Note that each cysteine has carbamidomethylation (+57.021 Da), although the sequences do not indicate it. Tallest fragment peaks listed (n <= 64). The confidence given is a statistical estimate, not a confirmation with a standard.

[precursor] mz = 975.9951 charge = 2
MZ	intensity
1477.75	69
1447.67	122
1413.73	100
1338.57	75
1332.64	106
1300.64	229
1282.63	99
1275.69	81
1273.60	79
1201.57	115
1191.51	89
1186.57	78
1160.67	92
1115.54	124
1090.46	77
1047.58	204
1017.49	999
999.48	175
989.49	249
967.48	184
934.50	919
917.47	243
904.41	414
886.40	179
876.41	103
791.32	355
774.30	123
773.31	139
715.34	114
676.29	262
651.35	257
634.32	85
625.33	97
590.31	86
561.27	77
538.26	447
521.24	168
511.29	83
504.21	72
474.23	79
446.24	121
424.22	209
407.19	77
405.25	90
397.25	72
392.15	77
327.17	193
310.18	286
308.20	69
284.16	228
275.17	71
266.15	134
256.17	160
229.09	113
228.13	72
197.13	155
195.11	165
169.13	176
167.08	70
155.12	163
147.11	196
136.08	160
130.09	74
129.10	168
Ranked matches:
1. (+26.02)-KGDFSDDLLPSVINNYK (high, 90%)
Modified residues: an acetaldehyde adduct on the N-terminus; Monoisotopic mass: 1949.9735 Da; Precursor mass error: +1.1 ppm; Share of listed intensity explained: 83%; Backbone bonds with an ion: 14 of 16; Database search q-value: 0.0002
Peak assignments:
- y1, 147.11
- y2, 310.18
- y3, 424.22
- y4, 538.26
- y5, 651.35
- y8, 934.50
- y9, 1047.58
- y10, 1160.67
- y11, 1275.69
- y13, 1477.75
- b1, 155.12
- b3, 327.17
- b4, 474.23
- b5, 561.27
- b6, 676.29
- b7, 791.32
- b8, 904.41
- b9, 1017.49
- b11, 1201.57
- b12, 1300.64
- b13, 1413.73
- y1-18, 129.10
- y1-17, 130.09
- y3-17, 407.19
- y4-17, 521.24
- y5-17, 634.32
- y8-17, 917.47
- b2-17, 195.11
- b7-18, 773.31
- b7-17, 774.30
- b8-18, 886.40
- b9-18, 999.48
- b12-18, 1282.63
- a4, 446.24
- a8, 876.41
- a9, 989.49
- prec-17^2, 967.48
- IN internal, 228.13
- NN internal, 229.09
- PSV-18 internal, 266.15
- PSV internal, 284.16
- NNY internal, 392.15
- LPSV internal, 397.25
- PSVIN internal, 511.29
- PSVINN internal, 625.33
- imm Y, 136.08

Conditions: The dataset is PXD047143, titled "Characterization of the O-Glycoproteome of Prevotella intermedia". Taxon: Prevotella intermedia ATCC 25611 = DSM 20706. Sample details: strain: ATCC 25611. The digesting enzyme was trypsin. Instrument for these spectra: Orbitrap Fusion Lumos.